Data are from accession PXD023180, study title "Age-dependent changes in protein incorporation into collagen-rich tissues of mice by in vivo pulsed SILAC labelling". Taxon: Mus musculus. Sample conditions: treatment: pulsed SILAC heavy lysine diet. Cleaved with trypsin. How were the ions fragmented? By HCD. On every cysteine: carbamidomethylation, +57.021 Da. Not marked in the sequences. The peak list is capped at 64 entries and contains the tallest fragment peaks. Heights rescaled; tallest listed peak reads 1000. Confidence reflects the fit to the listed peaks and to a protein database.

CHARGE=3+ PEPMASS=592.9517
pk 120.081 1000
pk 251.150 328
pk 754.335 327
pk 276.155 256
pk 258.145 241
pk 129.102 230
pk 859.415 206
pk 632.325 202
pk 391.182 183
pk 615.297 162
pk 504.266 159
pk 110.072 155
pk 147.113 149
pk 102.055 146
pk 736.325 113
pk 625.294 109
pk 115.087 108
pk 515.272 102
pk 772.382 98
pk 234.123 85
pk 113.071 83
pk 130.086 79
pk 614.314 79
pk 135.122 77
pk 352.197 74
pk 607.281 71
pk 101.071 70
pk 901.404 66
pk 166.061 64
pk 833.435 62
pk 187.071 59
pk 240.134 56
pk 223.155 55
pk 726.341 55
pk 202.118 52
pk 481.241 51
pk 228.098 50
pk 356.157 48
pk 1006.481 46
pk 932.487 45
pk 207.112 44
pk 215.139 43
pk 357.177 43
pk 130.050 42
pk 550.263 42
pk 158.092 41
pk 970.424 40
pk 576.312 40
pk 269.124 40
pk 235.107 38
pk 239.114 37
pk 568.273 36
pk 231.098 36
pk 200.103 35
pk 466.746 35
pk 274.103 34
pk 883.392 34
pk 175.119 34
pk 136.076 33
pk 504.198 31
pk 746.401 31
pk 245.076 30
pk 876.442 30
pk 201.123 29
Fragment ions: 147.113 [y1], 276.155 [y2], 391.182 [y3], 504.266 [y4], 632.325 [y5], 876.442 [y7], 251.150 [b2], 352.197 [b3], 481.241 [b4], 568.273 [b5], 625.294 [b6], 754.335 [b7], 901.404 [b8], 129.102 [y1-H2O], 130.086 [y1-NH3], 258.145 [y2-H2O], 614.314 [y5-H2O], 615.297 [y5-NH3], 772.382 [y6-NH3], 859.415 [y7-NH3], 1006.481 [y8-NH3], 550.263 [b5-H2O], 607.281 [b6-H2O], 736.325 [b7-H2O], 883.392 [b8-H2O], 970.424 [b9-H2O], 223.155 [a2], 726.341 [a7], 187.071 [internal-GE], 207.112 [internal-FS-CO], 231.098 [internal-TE], 235.107 [internal-FS], 239.114 [internal-HT], 245.076 [internal-DE], 274.103 [internal-ESG], 357.177 [internal-QLD], 101.071 [Imm-Q], 102.055 [Imm-E], 110.072 [Imm-H], 120.081 [Imm-F]
Rank 1: LHTESGEFSR[+0.9840]QLDEK (90%)
PTMs: citrullination on R10 | Error: +0.4 ppm | Share of listed intensity explained: 80% | Bonds covered: 12 of 14 | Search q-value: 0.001 | Protein: Myosin-4 (Myh4, Q5SX39) | Residues: 1284-1298 | Species: Mus musculus | Neutral mass: 1775.833 Da | Order not fixed by the main ion series: L1-H2, S9-R10